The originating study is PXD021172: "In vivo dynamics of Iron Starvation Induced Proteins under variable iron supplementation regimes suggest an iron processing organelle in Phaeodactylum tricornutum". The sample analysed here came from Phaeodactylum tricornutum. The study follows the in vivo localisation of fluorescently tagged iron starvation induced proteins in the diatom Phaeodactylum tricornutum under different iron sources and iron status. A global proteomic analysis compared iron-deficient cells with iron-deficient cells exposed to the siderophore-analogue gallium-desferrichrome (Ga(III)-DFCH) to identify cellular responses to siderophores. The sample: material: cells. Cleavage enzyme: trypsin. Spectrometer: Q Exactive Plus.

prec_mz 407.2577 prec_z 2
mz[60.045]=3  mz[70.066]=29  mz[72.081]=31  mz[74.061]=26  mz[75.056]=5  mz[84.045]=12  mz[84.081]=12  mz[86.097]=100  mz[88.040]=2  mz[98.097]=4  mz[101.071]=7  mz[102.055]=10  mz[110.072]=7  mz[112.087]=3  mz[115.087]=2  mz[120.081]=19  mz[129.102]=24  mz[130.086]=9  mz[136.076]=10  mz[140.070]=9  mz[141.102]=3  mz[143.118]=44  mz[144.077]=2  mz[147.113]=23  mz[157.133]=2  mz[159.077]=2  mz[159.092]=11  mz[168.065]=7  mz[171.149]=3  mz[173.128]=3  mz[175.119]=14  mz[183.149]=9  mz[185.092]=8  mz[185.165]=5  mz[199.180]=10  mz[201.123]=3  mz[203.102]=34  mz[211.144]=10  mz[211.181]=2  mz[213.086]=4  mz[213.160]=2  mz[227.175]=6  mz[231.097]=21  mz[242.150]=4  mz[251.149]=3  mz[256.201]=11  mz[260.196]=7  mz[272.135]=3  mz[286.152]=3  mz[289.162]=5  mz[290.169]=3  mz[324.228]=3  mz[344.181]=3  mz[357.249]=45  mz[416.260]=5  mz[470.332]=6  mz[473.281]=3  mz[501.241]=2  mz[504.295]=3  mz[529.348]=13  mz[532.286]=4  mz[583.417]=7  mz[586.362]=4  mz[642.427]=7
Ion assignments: y1 +K (147.113), y2 +L (260.196), y3 +P (357.249), y4 +L (470.332), y5 +L (583.417), b2 +TE (231.097), b3 +L (344.181), y1-18 (129.102), y1-17 (130.086), b2-18 (213.086), a1 (74.061), a2 (203.102), internal-LP-28 (183.149), internal-LL-28 (199.180), internal-LP (211.144), internal-LL (227.175), internal-LLP (324.228), imm P (70.066), imm E-18 (84.045), imm K-17 (84.081), imm L/I (86.097), imm E (102.055)
Top candidate: TELLPLK
Certainty: secure, 99%
Other possibilities: none found
Modified residues: none
Elemental formula: C38H68N8O11
Protein match: Glycerol-3-phosphate o-acyltransferase (GPT1, B7G3Q6)
Location: 169-175
Protein's organism: Phaeodactylum tricornutum
Residues whose order the peaks leave open: T1-E2